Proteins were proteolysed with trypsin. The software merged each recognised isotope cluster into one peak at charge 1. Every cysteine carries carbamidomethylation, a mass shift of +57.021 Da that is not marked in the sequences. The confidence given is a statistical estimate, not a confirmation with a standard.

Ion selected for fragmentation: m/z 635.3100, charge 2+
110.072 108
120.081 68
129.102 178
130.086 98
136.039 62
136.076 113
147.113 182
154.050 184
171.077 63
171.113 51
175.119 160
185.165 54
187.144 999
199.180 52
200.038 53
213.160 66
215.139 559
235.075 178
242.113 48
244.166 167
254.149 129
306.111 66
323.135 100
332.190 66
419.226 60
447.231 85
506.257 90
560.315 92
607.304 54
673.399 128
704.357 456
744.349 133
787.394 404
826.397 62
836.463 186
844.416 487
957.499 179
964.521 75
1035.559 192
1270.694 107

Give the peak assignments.
136.076 → imm. Y
171.077 → b2-CH4SO+
175.119 → y1+
235.075 → b2+
242.113 → b3-CH4SO+
306.111 → b3+
447.231 → y4+
560.315 → y5+
673.399 → y6+
836.463 → y7+
964.521 → y8+
1035.559 → y9+

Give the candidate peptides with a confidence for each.
SM(ox)AQYLINTGR (90%)

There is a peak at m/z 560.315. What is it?
That's y5+ at m/z 560.315, in other words the last 5 residues (INTGR), charge 1+.

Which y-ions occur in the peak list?
y1, y4, y5, y6, y7, y8 and y9.

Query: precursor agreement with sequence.
theoretical_mz=635.3164; error=-10.1 ppm.

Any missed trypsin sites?
Missed cleavages: none.